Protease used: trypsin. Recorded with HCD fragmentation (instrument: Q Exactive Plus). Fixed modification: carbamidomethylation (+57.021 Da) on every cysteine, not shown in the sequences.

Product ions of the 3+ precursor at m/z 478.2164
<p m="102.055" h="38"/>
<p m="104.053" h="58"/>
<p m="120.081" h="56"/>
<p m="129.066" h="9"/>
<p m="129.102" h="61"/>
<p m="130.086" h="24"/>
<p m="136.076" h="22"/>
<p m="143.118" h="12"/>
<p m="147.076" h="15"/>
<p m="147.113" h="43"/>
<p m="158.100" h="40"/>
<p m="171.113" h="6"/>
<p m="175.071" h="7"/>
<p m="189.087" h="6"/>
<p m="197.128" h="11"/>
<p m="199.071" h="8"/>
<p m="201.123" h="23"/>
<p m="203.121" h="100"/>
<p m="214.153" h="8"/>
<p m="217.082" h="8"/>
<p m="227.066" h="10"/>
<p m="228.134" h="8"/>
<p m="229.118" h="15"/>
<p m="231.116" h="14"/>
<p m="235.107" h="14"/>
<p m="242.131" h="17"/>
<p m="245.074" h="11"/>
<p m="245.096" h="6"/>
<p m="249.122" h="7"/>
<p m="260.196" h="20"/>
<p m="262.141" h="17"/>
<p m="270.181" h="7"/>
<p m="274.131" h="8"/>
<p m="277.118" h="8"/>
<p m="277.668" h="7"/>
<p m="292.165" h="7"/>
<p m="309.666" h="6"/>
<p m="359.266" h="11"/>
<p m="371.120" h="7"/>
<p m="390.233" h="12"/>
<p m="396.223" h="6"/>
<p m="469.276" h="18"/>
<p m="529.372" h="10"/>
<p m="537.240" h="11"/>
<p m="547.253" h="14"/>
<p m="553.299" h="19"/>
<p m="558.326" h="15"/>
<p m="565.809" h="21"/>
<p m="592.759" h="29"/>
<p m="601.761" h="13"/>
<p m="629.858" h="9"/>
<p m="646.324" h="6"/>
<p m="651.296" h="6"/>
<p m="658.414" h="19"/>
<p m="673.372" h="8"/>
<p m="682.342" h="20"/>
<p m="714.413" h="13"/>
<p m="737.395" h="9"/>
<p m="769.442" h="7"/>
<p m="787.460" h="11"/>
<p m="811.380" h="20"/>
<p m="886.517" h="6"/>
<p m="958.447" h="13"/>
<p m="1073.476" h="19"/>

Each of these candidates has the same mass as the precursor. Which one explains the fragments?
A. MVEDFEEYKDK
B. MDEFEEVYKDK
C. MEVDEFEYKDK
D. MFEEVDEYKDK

The answer is MVEDFEEYKDK, option A. Count the b and y ions that match: 12 for A, 5 for B, 9 for C and 6 for D.

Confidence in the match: near certain
Fragment assignments:
m/z 102.055: E immonium
m/z 104.053: M immonium
m/z 120.081: F immonium
m/z 129.102: y(1)-18
m/z 130.086: y(1)-17
m/z 136.076: Y immonium
m/z 147.113: y(1)
m/z 201.123: int VE-28
m/z 203.121: a(2)
m/z 217.082: int ED-28
m/z 227.066: int ED-18
m/z 229.118: int VE
m/z 231.116: b(2)
m/z 245.074: int ED
m/z 249.122: int FE-28
m/z 262.141: y(2)
m/z 277.118: int FE
m/z 292.165: int YK
m/z 390.233: y(3)
m/z 537.240: y(8)^2
m/z 553.299: y(4)
m/z 592.759: y(9)-18^2
m/z 601.761: y(9)^2
m/z 651.296: y(10)^2
m/z 682.342: y(5)
m/z 811.380: y(6)
m/z 958.447: y(7)
m/z 1073.476: y(8)
Probable co-eluting peptide: SSKPM(ox)VEEGLVIK/3 at m/z 478.26, with b(2) 175.071, y(2) 260.196, y(3) 359.266, y(5) 529.372, b(5) 547.253, b(6) 646.324, y(6) 658.414, y(8) 886.517